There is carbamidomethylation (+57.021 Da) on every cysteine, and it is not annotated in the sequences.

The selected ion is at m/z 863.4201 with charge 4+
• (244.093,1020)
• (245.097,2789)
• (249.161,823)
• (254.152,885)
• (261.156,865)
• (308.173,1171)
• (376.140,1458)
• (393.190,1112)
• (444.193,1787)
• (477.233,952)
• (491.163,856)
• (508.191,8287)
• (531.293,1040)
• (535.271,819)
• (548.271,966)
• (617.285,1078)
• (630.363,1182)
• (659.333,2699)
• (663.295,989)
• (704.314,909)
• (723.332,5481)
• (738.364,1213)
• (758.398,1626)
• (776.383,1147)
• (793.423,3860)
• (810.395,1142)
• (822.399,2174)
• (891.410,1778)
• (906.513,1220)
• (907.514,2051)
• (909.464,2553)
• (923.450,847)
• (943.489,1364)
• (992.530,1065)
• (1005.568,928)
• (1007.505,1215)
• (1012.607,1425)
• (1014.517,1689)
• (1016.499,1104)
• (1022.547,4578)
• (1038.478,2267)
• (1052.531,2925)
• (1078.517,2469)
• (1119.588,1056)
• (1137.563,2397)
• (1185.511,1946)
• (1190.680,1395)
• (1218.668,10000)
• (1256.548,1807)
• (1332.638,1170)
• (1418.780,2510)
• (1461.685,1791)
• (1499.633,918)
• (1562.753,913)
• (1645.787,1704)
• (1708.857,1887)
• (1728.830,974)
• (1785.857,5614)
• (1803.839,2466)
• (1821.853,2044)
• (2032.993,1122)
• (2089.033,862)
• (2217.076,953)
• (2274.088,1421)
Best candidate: TPGHPEYGHTVGVETTTGPLGQGVANAVGMAM(+15.99)AAR
Conf.: good
PTMs: oxidation on M32
Calculated mass: 3449.6456 Da
Mass error: +1.6 ppm
Bonds covered: 14 of 34
Source protein: Transketolase (tkt, A0ABY3Z9W4)
Organism: Streptomyces rimosus
Precursor neutral mass: 3449.651 Da
Order not shown by the fragments: T1-H4, P5-G12, T16-G18, P19-L20, A25-A27, G29-M30, A31-R35
Explained peaks: 393.190 (b4); 535.271 (y5); 617.285 (b12++); 659.333 (y7-CH4SO); 723.332 (y7); 758.398 (y8-CH4SO); 822.399 (y8); 943.489 (y10-CH4SO); 1007.505 (b20-H2O++); 1014.517 (y11-CH4SO); 1016.499 (b20++); 1078.517 (y11); 1137.563 (b23++); 1332.638 (b13); 1461.685 (b14); 1562.753 (b15); 1645.787 (b16-H2O); 1803.839 (b18-H2O); 1821.853 (b18); 2089.033 (b21); 2217.076 (b22); 2274.088 (b23)

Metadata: The biological material was derived from Streptomyces rimosus subsp. rimosus. The protein sample was treated with trypsin for digestion. Tandem mass spectra were obtained on Q Exactive HF. Processing: isotope clusters collapsed and converted to charge 1; other peaks left as measured.